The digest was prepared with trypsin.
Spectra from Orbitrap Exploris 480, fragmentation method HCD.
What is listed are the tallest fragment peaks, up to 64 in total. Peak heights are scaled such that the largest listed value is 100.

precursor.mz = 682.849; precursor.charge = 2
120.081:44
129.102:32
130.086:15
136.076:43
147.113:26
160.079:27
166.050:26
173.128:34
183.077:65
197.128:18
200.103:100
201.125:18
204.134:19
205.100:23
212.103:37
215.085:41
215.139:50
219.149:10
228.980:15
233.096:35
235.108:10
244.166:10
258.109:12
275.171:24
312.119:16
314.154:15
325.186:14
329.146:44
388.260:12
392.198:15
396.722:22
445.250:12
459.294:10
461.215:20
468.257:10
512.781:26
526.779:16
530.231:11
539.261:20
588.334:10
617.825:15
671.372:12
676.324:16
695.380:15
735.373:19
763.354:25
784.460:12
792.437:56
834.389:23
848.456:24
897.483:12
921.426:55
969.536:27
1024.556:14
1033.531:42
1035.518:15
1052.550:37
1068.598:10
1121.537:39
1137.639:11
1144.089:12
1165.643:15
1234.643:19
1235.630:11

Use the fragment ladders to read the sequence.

The precursor, m/z 682.849 with charge state 2+, has neutral mass 1363.683 Da.

Starting from water plus a proton (19.018), the y series reads from the C-terminus:
y1 147.113: +128.095 = K
y2 204.134: +57.021 = G
y3 275.171: +71.037 = A
y4 388.260: +113.089 = L/I
y5 459.294: +71.034 = A
y6 588.334: +129.040 = E
y7 735.373: +147.039 = M(+15.99)
y8 848.456: +113.083 = L/I
y10 1033.531: +185.075 = a gap that could be A + N, or G + Q
From: last y ion; to: whole peptide (MH+); difference: 331.16 = a gap of unknown composition

Result: [331.16][185.075]LM[+15.9949]EALAGK, incomplete where a mass is shown. L = Leu or Ile.

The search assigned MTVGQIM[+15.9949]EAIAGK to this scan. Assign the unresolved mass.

MTV accounts for the 331.16 gap (calc. 331.157).
GQ accounts for the 185.075 gap (calc. 185.080).
The whole peptide comes to 1363.684 Da, against 1363.683 measured.

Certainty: confident
Annotation: y1 (147.113), y2 (204.134), y3 (275.171), y4 (388.260), y5 (459.294), y6 (588.334), y7 (735.373), y8 (848.456), y10 (1033.531), b2 (233.096), y1-H2O (129.102), y1-NH3 (130.086), y7-CH4SO (671.372), y8-CH4SO (784.460), y10-CH4SO (969.536), b2-H2O (215.085), b3-H2O (314.154), a2 (205.100)